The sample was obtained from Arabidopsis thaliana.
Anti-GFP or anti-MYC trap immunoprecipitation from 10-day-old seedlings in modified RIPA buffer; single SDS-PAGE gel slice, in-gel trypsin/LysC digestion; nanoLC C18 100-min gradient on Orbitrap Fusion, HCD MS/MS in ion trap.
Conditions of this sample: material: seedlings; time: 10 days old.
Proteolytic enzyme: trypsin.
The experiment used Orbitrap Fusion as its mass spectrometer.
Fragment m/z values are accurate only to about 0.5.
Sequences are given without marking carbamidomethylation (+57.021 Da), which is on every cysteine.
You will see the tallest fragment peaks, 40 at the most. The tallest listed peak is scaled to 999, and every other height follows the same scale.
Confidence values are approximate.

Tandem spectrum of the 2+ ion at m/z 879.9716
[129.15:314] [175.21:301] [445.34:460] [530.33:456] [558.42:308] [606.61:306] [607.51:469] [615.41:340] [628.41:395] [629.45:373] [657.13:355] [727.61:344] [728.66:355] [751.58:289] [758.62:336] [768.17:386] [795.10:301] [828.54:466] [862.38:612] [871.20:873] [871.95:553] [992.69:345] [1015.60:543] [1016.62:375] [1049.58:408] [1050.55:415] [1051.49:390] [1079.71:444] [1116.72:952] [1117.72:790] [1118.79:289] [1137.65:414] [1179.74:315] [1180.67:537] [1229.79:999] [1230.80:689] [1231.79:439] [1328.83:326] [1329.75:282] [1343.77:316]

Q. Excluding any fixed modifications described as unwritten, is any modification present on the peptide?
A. No modification to report.

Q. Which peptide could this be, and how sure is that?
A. SNTQVITQESLLAAQR
Probability correct: 0.99

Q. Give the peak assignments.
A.
  175.21 y1
  445.34 y4
  530.33 b5
  558.42 y5
  615.41 y11²⁺ or a6
  758.62 y7
  871.20 parent-H2O²⁺
  1015.60 y9
  1016.62 y9+i
  1116.72 y10
  1117.72 y10+i
  1229.79 y11
  1230.80 y11+i
  1328.83 y12
  1329.75 y12+i